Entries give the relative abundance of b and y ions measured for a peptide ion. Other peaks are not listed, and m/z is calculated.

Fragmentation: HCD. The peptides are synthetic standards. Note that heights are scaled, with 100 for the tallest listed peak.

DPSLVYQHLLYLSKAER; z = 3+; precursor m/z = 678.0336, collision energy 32
175.119 16 y1+
213.087 33 b2+
295.666 2 y5++
300.119 51 b3+
304.162 4 y2+
352.208 2 y6++
375.199 12 y3+
413.203 20 b4+
433.740 5 y7++
470.730 8 b8++
490.282 2 y8++
503.294 11 y4+
512.271 17 b5+
527.272 5 b9++
546.824 5 y9++
583.814 1 b10++
590.326 43 y5+
615.354 44 y10++
665.346 2 b11++
675.335 2 b6+
679.383 17 y11++
703.410 37 y6+
760.915 87 y12++
803.393 4 b7+
810.449 100 y13++
866.473 58 y7+
866.991 49 y14++
910.507 59 y15++
940.452 5 b8+
959.033 4 y16++
979.557 65 y8+
1053.536 4 b9+
1092.641 32 y9+
1166.620 2 b10+
1229.700 23 y10+
1357.759 4 y11+

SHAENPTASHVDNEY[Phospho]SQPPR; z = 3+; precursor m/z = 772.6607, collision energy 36
175.119 8 y1+
225.098 100 b2+
272.172 5 y2+
296.135 34 b3+
369.224 35 y3+
425.178 11 b4+
497.283 4 y4+
516.728 3 b10++
539.221 13 b5+
566.263 2 b11++
584.315 7 y5+
623.776 1 b12++
636.274 1 b6+
711.296 7 y11++
737.321 3 b7+
745.319 1 b14++
754.812 4 y12++
790.331 9 y13++
808.358 9 b8+
827.345 11 y6+
889.381 10 y15++
895.390 8 b9+
946.402 2 y16++
956.387 5 y7+
1010.923 1 y17++
1032.449 1 b10+
1046.442 3 y18++
1070.430 18 y8+
1071.432 10 b19++
1185.457 28 y9+
1284.526 14 y10+
1421.585 4 y11+
1508.617 4 y12+

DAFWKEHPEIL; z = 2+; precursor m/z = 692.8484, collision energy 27
132.102 3 y1+
187.071 8 b2+
245.186 13 y2+
334.140 17 b3+
374.229 1 y3+
457.711 4 b7++
471.281 40 y4+
506.238 2 b8++
520.219 5 b4+
526.282 8 y8++
570.759 100 b9++
599.816 22 y9++
608.340 5 y5+
627.301 56 b10++
635.335 10 y10++
737.383 5 y6+
777.357 6 b6+
865.478 15 y7+
914.416 32 b7+
1051.557 15 y8+
1140.511 5 b9+
1198.625 3 y9+

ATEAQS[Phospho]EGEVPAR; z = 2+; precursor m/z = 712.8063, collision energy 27
173.092 9 b2+
175.119 6 y1+
246.156 3 y2+
302.135 12 b3+
343.209 100 y3+
373.172 12 b4+
442.277 24 y4+
501.230 7 b5+
526.724 4 y9++
562.243 3 y10++
571.320 5 y5+
626.764 5 y11++
628.341 26 y6+
677.288 2 y12++
757.384 14 y7+
924.382 22 y8+
983.335 4 b9+
1052.441 5 y9+
1082.404 5 b10+
1123.478 13 y10+
1252.521 3 y11+

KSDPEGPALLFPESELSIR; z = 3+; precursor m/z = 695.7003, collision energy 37
175.119 12 y1+
288.203 2 y2+
331.161 4 b3+
356.169 4 b7++
375.235 7 y3+
391.688 2 b8++
448.230 2 b9++
465.748 23 y8++
488.319 14 y4+
504.772 1 b10++
539.282 2 y9++
557.257 5 b5+
614.278 10 b6+
617.362 6 y5+
704.394 44 y6+
782.368 27 b8+
833.436 27 y7+
895.452 36 b9+
930.489 100 y8+
1008.536 21 b10+
1077.557 16 y9+
1155.604 4 b11+
1190.642 3 y10+

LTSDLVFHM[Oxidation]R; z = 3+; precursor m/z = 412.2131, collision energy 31
175.119 17 y1+
215.139 19 b2+
230.110 6 y3++
303.644 16 y4++
322.154 17 y2+
353.179 16 y5++
409.721 14 y6++
417.198 16 b4+
459.213 40 y3+
467.234 10 y7++
510.750 16 y8++
530.282 3 b5+
561.274 7 y9++
606.282 100 y4+
705.350 44 y5+
818.434 11 y6+
933.461 9 y7+
1020.493 3 y8+

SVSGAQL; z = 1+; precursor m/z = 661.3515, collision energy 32
132.102 12 y1+
187.108 64 b2+
260.160 100 y2+
274.140 19 b3+
331.161 30 b4+
331.198 19 y3+
388.219 13 y4+
402.198 49 b5+
475.251 38 y5+
530.257 13 b6+

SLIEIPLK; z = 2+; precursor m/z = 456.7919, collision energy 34
147.113 22 y1+
201.123 25 b2+
260.197 9 y2+
356.734 3 y6++
357.250 100 y3+
443.250 2 b4+
470.334 28 y4+
599.376 26 y5+
712.460 55 y6+